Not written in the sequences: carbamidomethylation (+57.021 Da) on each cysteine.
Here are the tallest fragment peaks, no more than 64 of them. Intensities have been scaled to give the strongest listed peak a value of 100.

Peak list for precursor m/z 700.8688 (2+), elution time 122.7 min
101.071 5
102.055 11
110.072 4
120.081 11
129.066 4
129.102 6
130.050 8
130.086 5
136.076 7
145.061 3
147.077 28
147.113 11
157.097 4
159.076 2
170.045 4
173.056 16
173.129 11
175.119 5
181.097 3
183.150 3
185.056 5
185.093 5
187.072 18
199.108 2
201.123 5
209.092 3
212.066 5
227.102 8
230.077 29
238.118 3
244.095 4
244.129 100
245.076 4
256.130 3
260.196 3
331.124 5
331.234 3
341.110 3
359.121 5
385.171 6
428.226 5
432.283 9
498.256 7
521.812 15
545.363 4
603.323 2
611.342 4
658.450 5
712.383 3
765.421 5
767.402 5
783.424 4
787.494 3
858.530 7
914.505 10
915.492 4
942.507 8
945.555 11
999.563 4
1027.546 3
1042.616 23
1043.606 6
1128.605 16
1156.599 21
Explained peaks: [(147.11, "y1"), (260.20, "y2"), (331.23, "y3"), (432.28, "y4"), (545.36, "y5"), (658.45, "y6"), (787.49, "y7"), (858.53, "y8"), (945.56, "y9"), (1042.62, "y10"), (521.81, "y10²⁺"), (173.06, "b2"), (230.08, "b3"), (359.12, "b4"), (129.10, "y1-H2O"), (130.09, "y1-NH3"), (212.07, "b3-H2O"), (341.11, "b4-H2O"), (145.06, "a2"), (331.12, "a4"), (238.12, "internal PSA-H2O"), (244.10, "internal GGE"), (256.13, "internal PSA"), (385.17, "internal EPSA"), (498.26, "internal PSAEL"), (611.34, "internal PSAELL"), (102.06, "E immonium")]
Matches:
#1 DGGEPSAELLTAIK 0.99
Modifications: none; Molecular formula: C60H101N15O23; Calculated monoisotopic mass: 1399.7195 Da; Precursor mass error: +2.5 ppm; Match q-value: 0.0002; Taxon: Caenorhabditis elegans; Observed mass: 1399.723 Da; Order not fixed by the main ion series: D1-G2

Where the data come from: The study's record names Caenorhabditis elegans and Homo sapiens. The digesting enzyme was trypsin. Instrument and fragmentation method: Q Exactive HF, HCD.